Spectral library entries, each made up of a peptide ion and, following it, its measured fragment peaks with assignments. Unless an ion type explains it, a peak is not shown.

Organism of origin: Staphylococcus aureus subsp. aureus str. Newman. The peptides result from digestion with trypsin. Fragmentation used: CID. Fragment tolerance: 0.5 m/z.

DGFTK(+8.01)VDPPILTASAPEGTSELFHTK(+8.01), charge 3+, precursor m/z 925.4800
(522.32, 9.0) y4-H2O
(540.06, 15.5) b10^2
(627.28, 35.6) y11^2
(647.00, 23.1) b12^2
(653.22, 8.3) y5
(716.92, 9.8) b14-H2O^2
(726.08, 7.9) b14^2
(771.40, 36.4) b7
(782.37, 8.6) y6
(792.38, 10.0) y15^2
(849.08, 8.2) y16^2
(868.47, 13.2) b8
(1002.70, 54.1) y19^2
(1027.56, 10.8) y9
(1059.99, 8.2) y20^2
(1078.81, 20.9) b10
(1191.81, 14.4) b23^2 or b11
(1235.75, 8.2) y11-H2O
(1253.70, 100.0) y11
(1254.68, 34.9) y11+i
(1324.82, 10.9) y12
(1411.91, 8.6) y13
(1522.02, 11.9) b15
How sure: very high

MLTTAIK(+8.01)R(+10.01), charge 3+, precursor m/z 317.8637
(217.19, 11.4) a2
(245.12, 6.2) b2
(303.57, 2.3) y5^2
(345.31, 2.2) y6-H2O^2
(354.22, 68.0) y6^2
(401.86, 12.6) y7-H2O^2
(410.80, 100.0) y7^2
How sure: very high

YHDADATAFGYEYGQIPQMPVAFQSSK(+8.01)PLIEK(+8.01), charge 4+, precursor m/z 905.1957
(606.16, 30.5) y16^3
(673.35, 6.8) b6
(730.45, 12.5) y13^2
(752.94, 6.2) b13^2
(760.22, 11.2) y20^3
(781.55, 12.9) b14^2
(795.94, 13.0) y14^2
(845.62, 28.8) b15^2 or b8
(857.54, 8.6) y22^3
(860.09, 6.9) y15^2
(893.17, 51.3) b16-H2O^2
(908.81, 7.2) y16^2
(965.32, 53.5) y17^2
(992.41, 16.1) b9
(1028.98, 23.4) y18^2
(1045.90, 18.2) y9
(1049.46, 15.8) b10
(1057.82, 100.0) y19^2
(1139.46, 46.7) y20^2
(1192.66, 11.5) y10
(1193.70, 7.8) y10+i
(1203.92, 14.8) y21^2
(1341.63, 13.5) b12
(1459.97, 14.2) y13
(1461.00, 7.6) y13+i
How sure: very high